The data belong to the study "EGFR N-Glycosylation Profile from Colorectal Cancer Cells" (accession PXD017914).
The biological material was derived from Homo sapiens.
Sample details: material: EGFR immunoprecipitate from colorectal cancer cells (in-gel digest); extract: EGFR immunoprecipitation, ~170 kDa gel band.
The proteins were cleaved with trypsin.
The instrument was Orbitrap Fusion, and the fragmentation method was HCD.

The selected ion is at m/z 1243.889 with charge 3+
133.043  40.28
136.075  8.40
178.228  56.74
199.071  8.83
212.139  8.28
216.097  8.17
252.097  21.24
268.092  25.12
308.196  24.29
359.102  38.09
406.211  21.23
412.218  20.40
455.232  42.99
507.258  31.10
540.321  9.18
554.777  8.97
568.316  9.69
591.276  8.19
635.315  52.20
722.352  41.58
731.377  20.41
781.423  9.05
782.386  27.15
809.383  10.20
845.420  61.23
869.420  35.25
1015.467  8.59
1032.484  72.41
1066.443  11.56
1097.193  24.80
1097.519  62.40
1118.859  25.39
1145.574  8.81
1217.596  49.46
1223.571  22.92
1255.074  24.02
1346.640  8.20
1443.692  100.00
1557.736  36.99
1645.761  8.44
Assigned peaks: 133.04 -> C(cam) immonium, 136.08 -> Y immonium, 199.07 -> b2-H2O, 308.20 -> int. PPL, 359.10 -> b3-H2O, 406.21 -> y3, 412.22 -> int. PEGK, 455.23 -> int. PPLM(+15.99), 507.26 -> y4, 568.32 -> int. PPLM(+15.99)L, 591.28 -> int. PTTYQ, 635.32 -> y6, 722.35 -> y13^2, 731.38 -> int. PPLM(+15.99)LY, 782.39 -> y7, 869.42 -> y8, 1032.48 -> y9, 1217.60 -> y11, 1255.07 -> y22^2, 1346.64 -> y12, 1443.69 -> y13, 1557.74 -> y14
Match: DTC(+57.02)PPLM(+15.99)LYNPTTYQM(+15.99)DVNPEGKYSFGATC(+57.02)VK
Confidence: 90%
Other contenders: none in contention
Modifications: carbamidomethylation on C3, oxidation on M7, oxidation on M16 and carbamidomethylation on C30
Formula: C162H245N39O54S4
Monoisotopic mass: 3728.6507 Da
Backbone bonds with an ion: 11 of 31
Protein's organism: Homo sapiens
Residues the ladder does not order: D1-N10, P11-V18, G22-K23, G27-A28, C30-K32